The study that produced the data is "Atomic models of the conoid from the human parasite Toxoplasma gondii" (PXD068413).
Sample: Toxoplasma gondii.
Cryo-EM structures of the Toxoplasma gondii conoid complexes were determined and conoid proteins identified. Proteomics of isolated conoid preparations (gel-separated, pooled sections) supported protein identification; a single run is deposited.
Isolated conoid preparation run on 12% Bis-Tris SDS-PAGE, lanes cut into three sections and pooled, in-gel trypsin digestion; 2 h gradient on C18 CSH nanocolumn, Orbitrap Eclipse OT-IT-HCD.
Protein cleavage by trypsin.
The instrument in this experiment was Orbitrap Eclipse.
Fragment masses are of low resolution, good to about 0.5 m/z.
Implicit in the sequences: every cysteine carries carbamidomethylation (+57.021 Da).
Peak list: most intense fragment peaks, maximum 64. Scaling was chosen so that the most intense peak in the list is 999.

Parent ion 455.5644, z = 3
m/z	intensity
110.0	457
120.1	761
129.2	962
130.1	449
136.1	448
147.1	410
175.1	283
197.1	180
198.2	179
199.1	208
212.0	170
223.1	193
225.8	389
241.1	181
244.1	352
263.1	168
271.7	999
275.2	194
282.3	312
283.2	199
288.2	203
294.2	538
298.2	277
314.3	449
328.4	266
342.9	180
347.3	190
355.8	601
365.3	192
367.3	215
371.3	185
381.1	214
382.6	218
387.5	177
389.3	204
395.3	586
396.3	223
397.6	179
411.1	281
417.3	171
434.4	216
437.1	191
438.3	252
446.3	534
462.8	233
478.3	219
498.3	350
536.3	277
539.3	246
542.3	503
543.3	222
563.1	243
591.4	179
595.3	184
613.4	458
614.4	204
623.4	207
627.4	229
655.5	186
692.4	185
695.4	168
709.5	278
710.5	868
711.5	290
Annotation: 110.0 H immonium | 120.1 F immonium | 129.2 y1-H2O | 147.1 y1 | 271.7 b4++ | 294.2 y2 | 328.4 b5++ | 355.8 y6++ | 367.3 a3 | 395.3 b3 | 396.3 b3 isotope | 434.4 b7++ | 462.8 b8++ | 498.3 y4 | 536.3 b9++ | 542.3 b4 | 543.3 b4 isotope | 613.4 y5 | 614.4 y5 isotope | 655.5 b5 | 710.5 y6 | 711.5 y6 isotope
Best match: TRHM[Oxidation]LPN[Deamidated]GFFK
P(correct): 0.99
Other contenders: -
Modified residues: oxidation on M4 and deamidation on N7; Molecular formula: C62H93N17O16S; Calculated monoisotopic mass: 1363.6707 Da; Bonds covered: 8 of 10; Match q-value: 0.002; Source protein: Ribosomal protein RPL32 (RPL32, A0A125YTP4); Position in protein: 65-75; Taxon: Toxoplasma gondii; Stretches of unproven order: T1-H3